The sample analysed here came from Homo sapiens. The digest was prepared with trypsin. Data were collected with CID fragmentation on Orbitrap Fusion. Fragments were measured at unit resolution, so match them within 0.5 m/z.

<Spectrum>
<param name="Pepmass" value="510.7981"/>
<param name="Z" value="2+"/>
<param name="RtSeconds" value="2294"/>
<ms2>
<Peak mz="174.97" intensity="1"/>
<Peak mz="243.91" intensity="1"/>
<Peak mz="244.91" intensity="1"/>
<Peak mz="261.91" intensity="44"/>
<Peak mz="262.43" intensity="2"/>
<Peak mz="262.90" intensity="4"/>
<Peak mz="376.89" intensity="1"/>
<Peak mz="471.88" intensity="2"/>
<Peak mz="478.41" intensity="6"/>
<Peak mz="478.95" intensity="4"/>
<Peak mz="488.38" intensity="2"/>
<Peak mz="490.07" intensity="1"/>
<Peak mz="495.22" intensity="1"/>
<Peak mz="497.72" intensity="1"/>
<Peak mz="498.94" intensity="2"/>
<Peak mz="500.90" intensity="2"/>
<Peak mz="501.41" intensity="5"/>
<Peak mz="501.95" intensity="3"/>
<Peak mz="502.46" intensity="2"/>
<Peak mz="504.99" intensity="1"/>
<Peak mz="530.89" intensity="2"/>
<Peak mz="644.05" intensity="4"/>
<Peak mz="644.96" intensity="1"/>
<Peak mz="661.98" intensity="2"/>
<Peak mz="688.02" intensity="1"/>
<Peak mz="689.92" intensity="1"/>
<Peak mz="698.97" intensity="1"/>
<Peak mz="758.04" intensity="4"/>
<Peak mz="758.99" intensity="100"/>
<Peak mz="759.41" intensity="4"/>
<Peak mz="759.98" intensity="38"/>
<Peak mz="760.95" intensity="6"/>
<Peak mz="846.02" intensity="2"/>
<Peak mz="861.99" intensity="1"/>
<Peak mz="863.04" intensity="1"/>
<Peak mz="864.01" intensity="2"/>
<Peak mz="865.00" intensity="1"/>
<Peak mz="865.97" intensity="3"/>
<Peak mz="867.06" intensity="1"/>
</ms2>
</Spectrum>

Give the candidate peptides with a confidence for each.
(tmt)-TSLIDSR, probability 0.90

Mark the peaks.
261.91 is y2, 501.41 is p-H2O^2, 644.05 is b4, 644.96 is b4+i, 758.99 is b5

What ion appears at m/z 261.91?
The annotation at m/z 261.91 is y2, which stands for the last 2 residues (SR), charge 1+.

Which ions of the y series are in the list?
y2.

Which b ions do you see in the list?
b4 and b5.

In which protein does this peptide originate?
Left-right determination factor 1 (LEFTY1, O75610), residues 160 to 166 (not unique: other genes encoding it, 1).